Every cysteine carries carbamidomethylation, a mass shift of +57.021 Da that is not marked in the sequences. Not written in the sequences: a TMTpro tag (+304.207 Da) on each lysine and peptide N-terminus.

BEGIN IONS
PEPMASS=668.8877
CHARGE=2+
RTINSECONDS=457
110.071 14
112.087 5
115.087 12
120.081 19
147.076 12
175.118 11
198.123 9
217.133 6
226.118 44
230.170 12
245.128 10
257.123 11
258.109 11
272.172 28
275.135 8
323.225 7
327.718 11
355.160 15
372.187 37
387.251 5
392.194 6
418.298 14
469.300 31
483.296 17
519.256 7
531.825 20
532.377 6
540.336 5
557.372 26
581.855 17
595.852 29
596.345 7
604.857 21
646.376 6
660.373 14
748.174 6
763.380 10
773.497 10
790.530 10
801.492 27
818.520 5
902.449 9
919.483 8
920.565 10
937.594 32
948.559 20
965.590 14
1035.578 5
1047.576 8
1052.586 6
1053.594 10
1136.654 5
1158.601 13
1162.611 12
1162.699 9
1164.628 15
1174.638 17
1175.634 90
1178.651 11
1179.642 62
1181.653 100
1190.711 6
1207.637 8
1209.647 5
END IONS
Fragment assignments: y1 147.076, y2 275.135, y3 372.187, y4 519.256, y6 763.380, y7 919.483, b1 418.298, b4 818.520, b5 965.590, b5++ 483.296, b6++ 531.825, b7 1190.711, b7++ 595.852, y2-H2O 257.123, y2-NH3 258.109, y3-NH3 355.160, y7-NH3 902.449, b2-NH3 557.372, b4-NH3 801.492, b5-NH3 948.559, a4 790.530, a5 937.594, a7 1162.699, precursor-NH3++ 660.373, int PFF 392.194, Imm-R-NH3 112.087, Imm-F 120.081
Proposed sequence: IRPFFPQQ
Certainty: confident
Chemical formula: C58[13C]7H98N14[15N]2O14; Calculated monoisotopic mass: 1335.7624 Da; Mass error: -1.2 ppm; Share of listed intensity explained: 38%; Bonds covered: 6 of 7; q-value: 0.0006; Protein match: Fibrinogen beta chain (FGB, P02675); Residues whose order the peaks leave open: P3-F4

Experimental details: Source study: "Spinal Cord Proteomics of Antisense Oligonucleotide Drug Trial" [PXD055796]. The sample material stems from Homo sapiens. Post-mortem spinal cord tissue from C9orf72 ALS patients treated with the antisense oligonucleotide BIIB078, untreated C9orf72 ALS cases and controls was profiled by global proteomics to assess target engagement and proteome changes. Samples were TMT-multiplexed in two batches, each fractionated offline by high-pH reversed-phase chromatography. The sample: run type: fraction series; material: spinal cord tissue; extract: high-pH reversed-phase peptide fraction; fraction: 24. For digestion, trypsin was used. Run on Orbitrap Astral, fragmented with HCD.